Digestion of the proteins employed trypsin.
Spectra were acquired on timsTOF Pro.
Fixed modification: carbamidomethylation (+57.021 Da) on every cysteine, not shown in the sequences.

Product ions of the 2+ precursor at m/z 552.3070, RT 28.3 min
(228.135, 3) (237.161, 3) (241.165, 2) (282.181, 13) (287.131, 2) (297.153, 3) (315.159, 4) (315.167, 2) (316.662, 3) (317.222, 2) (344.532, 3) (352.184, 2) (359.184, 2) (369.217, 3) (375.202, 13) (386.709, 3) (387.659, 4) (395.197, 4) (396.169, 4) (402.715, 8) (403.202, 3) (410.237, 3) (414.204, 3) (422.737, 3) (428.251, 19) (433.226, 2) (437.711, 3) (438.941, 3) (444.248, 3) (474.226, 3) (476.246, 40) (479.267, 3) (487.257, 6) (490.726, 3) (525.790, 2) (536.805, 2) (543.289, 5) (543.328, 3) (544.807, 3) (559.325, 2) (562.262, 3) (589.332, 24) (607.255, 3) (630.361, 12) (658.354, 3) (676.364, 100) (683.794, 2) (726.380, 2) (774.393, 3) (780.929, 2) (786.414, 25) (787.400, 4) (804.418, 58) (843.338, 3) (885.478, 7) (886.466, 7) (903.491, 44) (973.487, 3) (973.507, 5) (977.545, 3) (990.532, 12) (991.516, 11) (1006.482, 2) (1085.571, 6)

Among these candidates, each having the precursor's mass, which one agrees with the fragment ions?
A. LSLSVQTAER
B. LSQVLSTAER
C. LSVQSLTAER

Answer C: LSVQSLTAER.

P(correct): 99%
Assignments: internal VQ = 228.135 | b3-H2O = 282.181 | internal SVQ = 315.167 | y3 = 375.202 | y7(2+) = 402.715 | b4-H2O = 410.237 | b4 = 428.251 | y4 = 476.246 | y9-NH3(2+) = 487.257 | y5 = 589.332 | y6-H2O = 658.354 | y6 = 676.364 | y7-H2O = 786.414 | y7-NH3 = 787.400 | y7 = 804.418 | y8-H2O = 885.478 | y8-NH3 = 886.466 | y8 = 903.491 | y9-NH3 = 973.487 | y9 = 990.532